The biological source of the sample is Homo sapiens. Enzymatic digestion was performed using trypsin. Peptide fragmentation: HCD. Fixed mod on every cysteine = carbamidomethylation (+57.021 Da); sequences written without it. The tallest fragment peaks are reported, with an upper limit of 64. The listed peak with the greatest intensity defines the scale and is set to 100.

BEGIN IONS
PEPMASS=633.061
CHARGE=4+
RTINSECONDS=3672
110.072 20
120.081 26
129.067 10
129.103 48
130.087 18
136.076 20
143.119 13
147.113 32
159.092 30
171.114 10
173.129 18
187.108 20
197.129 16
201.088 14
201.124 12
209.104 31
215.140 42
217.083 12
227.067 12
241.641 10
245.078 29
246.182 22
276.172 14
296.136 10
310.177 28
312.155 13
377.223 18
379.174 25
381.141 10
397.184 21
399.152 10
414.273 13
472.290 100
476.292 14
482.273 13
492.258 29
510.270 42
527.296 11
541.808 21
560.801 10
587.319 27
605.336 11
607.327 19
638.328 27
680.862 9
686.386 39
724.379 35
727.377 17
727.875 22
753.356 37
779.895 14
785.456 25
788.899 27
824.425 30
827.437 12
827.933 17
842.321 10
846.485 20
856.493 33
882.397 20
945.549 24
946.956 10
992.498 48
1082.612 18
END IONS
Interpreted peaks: 147.113: y1 +K, 246.182: y2 +V, 377.223: y3 +M, 476.292: y4 +V, 605.336: y5 +E, 846.485: y7 +QL, 945.549: y8 +V, 1082.612: y9 +H, 541.808: y9++, 607.327: y10++ +M, 680.862: y11++ +F, 724.379: y12++ +S, 788.899: y13++ +E, 824.425: y14++ +A, 209.104: b2 +AH, 296.136: b3 +S, 397.184: b4 +T, 510.270: b5 +L, 638.328: b6 +Q, 753.356: b7 +D, 882.397: b8 +E, 129.103: y1-H2O, 130.087: y1-NH3, 587.319: y5-H2O, 779.895: y13-H2O++, 379.174: b4-H2O, 492.258: b5-H2O, 482.273: a5, 197.129: int TL-H2O, 201.088: int EA, 215.140: int TL, 217.083: int ES, 227.067: int DE-H2O, 245.078: int DE, 110.072: imm. H, 120.081: imm. F
Top candidate: AHSTLQDEAESFMHVQLEVMVK
P(correct): 99%
Elemental formula: C109H173N29O36S2
Calculated mass: 2528.2039 Da
Explained intensity: 59%
Backbone bonds with an ion: 19 of 21
Organism: Homo sapiens